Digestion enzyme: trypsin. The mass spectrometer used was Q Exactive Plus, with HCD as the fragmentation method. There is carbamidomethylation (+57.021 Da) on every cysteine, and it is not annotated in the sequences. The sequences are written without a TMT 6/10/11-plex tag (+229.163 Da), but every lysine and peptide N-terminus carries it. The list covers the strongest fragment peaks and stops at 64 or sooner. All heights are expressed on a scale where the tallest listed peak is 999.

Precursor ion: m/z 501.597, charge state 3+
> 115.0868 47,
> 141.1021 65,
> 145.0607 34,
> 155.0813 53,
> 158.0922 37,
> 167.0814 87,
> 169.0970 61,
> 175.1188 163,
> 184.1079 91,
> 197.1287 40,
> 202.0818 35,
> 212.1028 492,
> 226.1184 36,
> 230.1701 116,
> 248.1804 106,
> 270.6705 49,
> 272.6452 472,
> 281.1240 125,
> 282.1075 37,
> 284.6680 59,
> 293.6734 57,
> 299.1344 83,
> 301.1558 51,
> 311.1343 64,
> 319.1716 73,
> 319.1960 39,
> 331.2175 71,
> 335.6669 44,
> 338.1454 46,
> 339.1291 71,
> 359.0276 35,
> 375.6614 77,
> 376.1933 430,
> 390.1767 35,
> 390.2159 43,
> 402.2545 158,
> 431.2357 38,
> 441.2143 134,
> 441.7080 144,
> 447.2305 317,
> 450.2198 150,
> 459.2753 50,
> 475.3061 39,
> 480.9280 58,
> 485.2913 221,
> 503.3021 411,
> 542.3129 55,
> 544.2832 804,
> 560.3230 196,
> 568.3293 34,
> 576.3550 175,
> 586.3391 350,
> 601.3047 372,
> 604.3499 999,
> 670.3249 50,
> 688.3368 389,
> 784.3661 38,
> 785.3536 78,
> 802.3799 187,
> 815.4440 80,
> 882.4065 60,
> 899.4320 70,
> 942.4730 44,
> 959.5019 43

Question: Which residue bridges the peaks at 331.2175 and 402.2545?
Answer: A residue mass of 71.0371, that of alanine (A), matches the observed gap of 71.0370.

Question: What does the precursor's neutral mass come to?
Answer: 1501.769 Da, calculated as (m/z − 1.00728) × 3.

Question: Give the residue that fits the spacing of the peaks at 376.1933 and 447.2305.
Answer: The spacing of 71.0372 matches alanine (A), whose residue mass is 71.0371.

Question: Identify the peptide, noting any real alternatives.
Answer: TATTPNSGPAGGSR, 0.99

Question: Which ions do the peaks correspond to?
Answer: y1 (175.1188); y3 (319.1716); y4 (376.1933); y5 (447.2305); y6 (544.2832); y6++ (272.6452); y7 (601.3047); y7++ (301.1558); y8 (688.3368); y9 (802.3799); y10 (899.4320); y10++ (450.2198); b1 (331.2175); b2 (402.2545); b3 (503.3021); b4 (604.3499); b6 (815.4440); b8 (959.5019); y1-NH3 (158.0922); y8-H2O (670.3249); y8-H2O++ (335.6669); y9-H2O (784.3661); y9-NH3 (785.3536); y10-NH3 (882.4065); y10-H2O++ (441.2143); y10-NH3++ (441.7080); b3-H2O (485.2913); b4-H2O (586.3391); b8-NH3 (942.4730); a3 (475.3061); a4 (576.3550); int PA-CO (141.1021); int SG (145.0607); int GP (155.0813); int PA (169.0970); int PN-CO (184.1079); int NS (202.0818); int PN (212.1028); int GPA (226.1184); int PNS-H2O (281.1240); int PNS (299.1344); tag ion (230.1701)

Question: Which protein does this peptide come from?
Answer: 2Fe-2S iron-sulfur cluster binding domain-containing protein (E8L03_11880, A0ABX6NH41), residues 686 to 699; number of other genes with the same peptide: 1.